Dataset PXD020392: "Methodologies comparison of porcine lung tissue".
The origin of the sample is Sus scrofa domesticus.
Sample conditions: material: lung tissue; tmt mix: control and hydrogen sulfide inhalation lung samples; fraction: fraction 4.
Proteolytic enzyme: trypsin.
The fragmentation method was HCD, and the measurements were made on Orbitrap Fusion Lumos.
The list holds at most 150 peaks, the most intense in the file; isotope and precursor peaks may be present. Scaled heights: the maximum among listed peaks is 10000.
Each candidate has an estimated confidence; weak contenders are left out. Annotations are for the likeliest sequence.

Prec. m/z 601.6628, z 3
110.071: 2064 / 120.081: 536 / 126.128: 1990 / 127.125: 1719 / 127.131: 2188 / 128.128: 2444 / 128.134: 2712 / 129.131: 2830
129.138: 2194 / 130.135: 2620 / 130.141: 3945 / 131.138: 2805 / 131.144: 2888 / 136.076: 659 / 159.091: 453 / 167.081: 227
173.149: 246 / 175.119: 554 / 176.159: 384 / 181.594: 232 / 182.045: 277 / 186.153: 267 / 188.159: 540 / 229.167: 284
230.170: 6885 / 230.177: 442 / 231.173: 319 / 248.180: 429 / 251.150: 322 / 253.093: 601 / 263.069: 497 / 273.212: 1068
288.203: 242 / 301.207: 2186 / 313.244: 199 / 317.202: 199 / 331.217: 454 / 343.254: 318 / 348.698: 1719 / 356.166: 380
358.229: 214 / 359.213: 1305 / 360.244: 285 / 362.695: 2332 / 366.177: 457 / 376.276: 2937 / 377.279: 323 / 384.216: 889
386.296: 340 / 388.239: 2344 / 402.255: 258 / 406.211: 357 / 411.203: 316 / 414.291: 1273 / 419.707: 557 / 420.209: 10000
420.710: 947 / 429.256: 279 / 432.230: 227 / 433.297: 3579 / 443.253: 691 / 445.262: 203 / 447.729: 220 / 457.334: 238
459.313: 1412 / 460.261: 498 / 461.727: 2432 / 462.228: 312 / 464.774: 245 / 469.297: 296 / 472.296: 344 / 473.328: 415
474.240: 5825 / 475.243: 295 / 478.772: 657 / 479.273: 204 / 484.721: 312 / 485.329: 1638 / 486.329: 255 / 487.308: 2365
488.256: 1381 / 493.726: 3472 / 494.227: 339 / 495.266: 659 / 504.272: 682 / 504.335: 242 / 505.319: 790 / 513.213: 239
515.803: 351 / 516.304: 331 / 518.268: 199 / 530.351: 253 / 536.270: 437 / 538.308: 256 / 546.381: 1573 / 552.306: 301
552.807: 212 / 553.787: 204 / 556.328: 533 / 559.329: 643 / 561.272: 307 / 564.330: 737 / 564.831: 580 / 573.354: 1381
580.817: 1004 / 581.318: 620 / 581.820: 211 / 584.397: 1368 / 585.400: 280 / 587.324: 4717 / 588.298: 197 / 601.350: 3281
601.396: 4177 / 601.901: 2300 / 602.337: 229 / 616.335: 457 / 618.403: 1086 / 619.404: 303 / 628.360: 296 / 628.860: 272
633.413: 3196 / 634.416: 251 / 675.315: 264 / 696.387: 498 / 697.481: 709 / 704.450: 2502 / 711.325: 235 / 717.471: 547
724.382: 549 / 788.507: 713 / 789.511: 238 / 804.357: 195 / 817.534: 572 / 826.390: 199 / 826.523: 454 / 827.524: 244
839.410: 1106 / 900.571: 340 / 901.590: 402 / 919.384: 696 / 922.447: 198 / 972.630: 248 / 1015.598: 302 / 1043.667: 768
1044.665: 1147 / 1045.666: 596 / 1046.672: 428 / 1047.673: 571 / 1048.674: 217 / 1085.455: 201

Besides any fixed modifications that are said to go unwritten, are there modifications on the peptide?
Yes. Modification list: a TMT 6/10/11-plex tag on the N-terminus, oxidation on M6 and a TMT 6/10/11-plex tag on K12.

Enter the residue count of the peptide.
12 amino acid residues.

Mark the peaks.
mz,ion
376.276,y1
433.297,y2
546.381,y3
633.413,y4
704.450,y5
817.534,y6
359.213,b1
474.240,b2
587.324,b3
724.382,b4
362.695,b4^2
839.410,b5
420.209,b5^2
493.726,b6^2
900.571,y7-64
1015.598,y8-64
411.203,b5-18^2
922.447,b6-64
484.721,b6-18^2
331.217,a1
559.329,a3
696.387,a4
251.150,int(LH)
253.093,int(HD)
263.069,int(DM[Oxidation])
366.177,int(DLH)
513.213,int(LHDM[Oxidation])
110.071,imm H
230.170,tag ion
126.128,tag reporter
127.125,tag reporter
127.131,tag reporter
128.128,tag reporter
128.134,tag reporter
129.131,tag reporter
129.138,tag reporter
130.135,tag reporter
130.141,tag reporter
131.138,tag reporter
131.144,tag reporter
231.173,tag ion 13C
377.279,y1 13C
420.710,b5^2 13C
475.243,b2 13C
494.227,b6^2 13C
634.416,y4 13C

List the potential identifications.
  [TMT6plex]-EDLHDM[Oxidation]LASLGK[TMT6plex] (prob. 99%)
Likely interfering peptide: [TMT6plex]-ALAVLEK[TMT6plex]/2 at m/z 601.40, with b2 414.291, b3 485.329, y2 505.319, b4 584.397, y3 618.403, b5 697.481, y4 717.471, y5 788.507, b6 826.523, y6 901.590